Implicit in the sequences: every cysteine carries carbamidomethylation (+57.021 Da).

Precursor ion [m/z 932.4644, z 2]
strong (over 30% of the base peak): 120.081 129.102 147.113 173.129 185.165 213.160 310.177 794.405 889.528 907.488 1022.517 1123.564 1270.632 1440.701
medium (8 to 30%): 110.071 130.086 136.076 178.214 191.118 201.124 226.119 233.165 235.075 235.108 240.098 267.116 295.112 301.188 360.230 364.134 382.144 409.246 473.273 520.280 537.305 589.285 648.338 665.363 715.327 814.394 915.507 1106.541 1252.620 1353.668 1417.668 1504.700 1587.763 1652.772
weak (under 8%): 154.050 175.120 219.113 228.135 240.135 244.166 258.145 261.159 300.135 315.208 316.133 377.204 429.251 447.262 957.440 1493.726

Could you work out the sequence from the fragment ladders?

The precursor ion at m/z 932.4644 carries charge 2+, so its neutral mass is 1862.914 Da.

y-ion series, C-terminus onward, starting at 19.018 (water plus a proton):
y1 147.113: +128.095 = K
y2 310.177: +163.064 = Y
y3 409.246: +99.069 = V
y4 537.305: +128.059 = Q
y5 665.363: +128.058 = Q
y6 794.405: +129.042 = E
y7 907.488: +113.083 = L/I
y8 1022.517: +115.029 = D
y9 1123.564: +101.047 = T
y10 1270.632: +147.068 = F
y11 1417.668: +147.036 = M(+15.99)
y12 1504.700: +87.032 = S
Gap from the last y ion to MH+: 359.22 = residues left unassigned

b ladder, read from the N-terminal end, beginning with a proton (1.007):
b2 213.160: +212.153 = a gap that fits L/I + V (order open)
b3 360.230: +147.070 = F
b4 447.262: +87.032 = S
b? 957.440: +510.178 = residues left unassigned

Partial sequence: (212.153 Da)FSM[+15.9949]FTDLEQQVYK. L is written for L/I.

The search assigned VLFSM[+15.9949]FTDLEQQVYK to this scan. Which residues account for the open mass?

VL weighs 212.152, for the gap of 212.153.
Whole peptide: calculated 1862.912 Da, measured 1862.914.

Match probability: 99%
Marked peaks: 120.081 [immonium F]; 129.102 [y1-H2O]; 130.086 [y1-NH3]; 136.076 [immonium Y]; 147.113 [y1]; 185.165 [a2]; 213.160 [b2]; 228.135 [int(QV)]; 233.165 [int(LF-CO)]; 235.075 [int(SM[+15.9949])]; 235.108 [int(FS)]; 261.159 [int(LF)]; 267.116 [int(M[+15.9949]F-CO)]; 295.112 [int(M[+15.9949]F)]; 310.177 [y2]; 360.230 [b3]; 364.134 [int(FSM[+15.9949]-H2O)]; 382.144 [int(FSM[+15.9949])]; 409.246 [y3]; 429.251 [b4-H2O]; 447.262 [b4]; 520.280 [y4-NH3]; 537.305 [y4]; 648.338 [y5-NH3]; 665.363 [y5]; 794.405 [y6]; 907.488 [y7]; 957.440 [b8]; 1022.517 [y8]; 1106.541 [y9-NH3]; 1123.564 [y9]; 1252.620 [y10-H2O]; 1270.632 [y10]; 1353.668 [y11-CH4SO]; 1417.668 [y11]; 1440.701 [y12-CH4SO]; 1504.700 [y12]; 1587.763 [y13-CH4SO]